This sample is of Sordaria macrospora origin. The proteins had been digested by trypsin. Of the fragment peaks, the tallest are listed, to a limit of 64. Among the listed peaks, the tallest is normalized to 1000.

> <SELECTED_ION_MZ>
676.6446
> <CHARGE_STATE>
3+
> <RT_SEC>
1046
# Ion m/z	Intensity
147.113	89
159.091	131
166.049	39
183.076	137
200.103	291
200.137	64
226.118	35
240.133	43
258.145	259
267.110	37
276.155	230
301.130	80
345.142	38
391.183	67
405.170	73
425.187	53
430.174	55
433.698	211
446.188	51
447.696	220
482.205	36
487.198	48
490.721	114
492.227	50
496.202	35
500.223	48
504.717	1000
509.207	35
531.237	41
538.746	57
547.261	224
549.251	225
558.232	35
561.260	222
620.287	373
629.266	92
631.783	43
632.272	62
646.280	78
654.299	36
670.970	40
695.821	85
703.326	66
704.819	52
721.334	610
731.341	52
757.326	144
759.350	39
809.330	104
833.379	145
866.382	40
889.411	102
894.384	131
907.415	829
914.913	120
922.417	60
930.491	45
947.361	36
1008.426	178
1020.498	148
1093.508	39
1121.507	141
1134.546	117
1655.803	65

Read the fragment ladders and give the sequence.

The precursor ion at m/z 676.6446 carries charge 3+, so its neutral mass is 2026.912 Da.

Reading the y ions from the C-terminus, with water plus a proton (19.018) as the start:
y1 147.113: +128.095 = K
y2 276.155: +129.042 = E
y3 391.183: +115.028 = D
y4 492.227: +101.044 = T
y5 549.251: +57.024 = G
y6 620.287: +71.036 = A
y7 721.334: +101.047 = T
y8 907.415: +186.081 = W
y9 1020.498: +113.083 = L/I
y10 1134.546: +114.048 = N
Final y -> MH+: 893.37 = a stretch that the mass alone does not identify

b series, reading in from the N-terminus, initial value a proton (1.007):
b2 200.103: +199.096 = a gap that could be A + Q
b4 500.223: +300.120 = a gap that could be H + Y, or N + W
b5 629.266: +129.043 = E
b6 757.326: +128.060 = Q
b7 894.384: +137.058 = H
b8 1008.426: +114.042 = N
b9 1121.507: +113.081 = L/I

These steps get as far as <gap 199.096><gap 300.120>EQHNLWTAGTDEK, leaving the gaps open. L stands for leucine or isoleucine, which have the same mass.

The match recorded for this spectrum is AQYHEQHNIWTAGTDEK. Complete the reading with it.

199.096 Da is AQ, whose residues add up to 199.096.
300.120 Da is YH, whose residues add up to 300.122.
Total: 2026.913 Da calculated, 2026.912 Da from the precursor.

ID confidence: near certain, 99%
Annotated peaks: {"147.113": "y1", "159.091": "imm W", "183.076": "b2-17", "200.103": "b2", "258.145": "y2-18", "267.110": "int. HE", "276.155": "y2", "301.130": "int. YH", "345.142": "int. AGTD", "391.183": "y3", "430.174": "int. YHE", "447.696": "b7^2", "492.227": "y4", "496.202": "b8-17^2", "500.223": "b4", "504.717": "b8^2", "509.207": "int. EQHN", "531.237": "y5-18", "549.251": "y5", "558.232": "int. QYHE", "561.260": "b9^2", "620.287": "y6", "629.266": "b5", "654.299": "b10^2", "670.970": "parent-17^3", "695.821": "b11-18^2", "703.326": "y7-18", "704.819": "b11^2", "721.334": "y7", "731.341": "b12-18^2", "757.326": "b6", "833.379": "y14^2", "889.411": "y8-18", "894.384": "b7", "907.415": "y8", "914.913": "y15^2", "1008.426": "b8", "1020.498": "y9", "1121.507": "b9", "1134.546": "y10"}